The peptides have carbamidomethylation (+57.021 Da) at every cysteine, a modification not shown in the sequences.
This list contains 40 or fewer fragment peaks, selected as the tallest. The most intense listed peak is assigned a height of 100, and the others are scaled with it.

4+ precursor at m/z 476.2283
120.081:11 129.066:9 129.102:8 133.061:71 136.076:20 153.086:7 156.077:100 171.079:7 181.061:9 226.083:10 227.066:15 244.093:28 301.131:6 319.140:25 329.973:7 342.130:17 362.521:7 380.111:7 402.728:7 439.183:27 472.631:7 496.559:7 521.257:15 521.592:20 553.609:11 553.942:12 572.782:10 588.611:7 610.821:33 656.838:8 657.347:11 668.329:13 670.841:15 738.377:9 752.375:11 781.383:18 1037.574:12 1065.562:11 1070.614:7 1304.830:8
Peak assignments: {"156.077": "y1+ +H", "319.140": "y2+ +Y", "610.821": "y10++", "668.329": "y11++ +D", "781.383": "y13++ +PE", "521.257": "y13+++", "553.609": "y14+++ +P", "244.093": "b2+ +DQ", "301.131": "y2-H2O+", "226.083": "b2-H2O+", "227.066": "b2-NH3+", "342.130": "internal PED", "439.183": "internal PPED", "120.081": "Imm-F", "136.076": "Imm-Y", "521.592": "y13+++ M+1", "553.942": "y14+++ M+1"}
Candidates:
- DQPPEDPAHRPFPVYH, strong, 90%
Modifications: none
Elemental formula: C87H120N24O25
Intensity explained: 59%
Backbone bonds with an ion: 6 of 15
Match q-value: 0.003
Observed mass: 1900.884 Da
Stretches of unproven order: D1-Q2, P4-E5, P7-V14

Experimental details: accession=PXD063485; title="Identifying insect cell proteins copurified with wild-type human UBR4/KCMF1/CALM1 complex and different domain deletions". Source species: Trichoplusia ni. Proteolytic enzyme: Asp-N. The mass spectrometer used was Orbitrap Exploris 480, with HCD as the fragmentation method.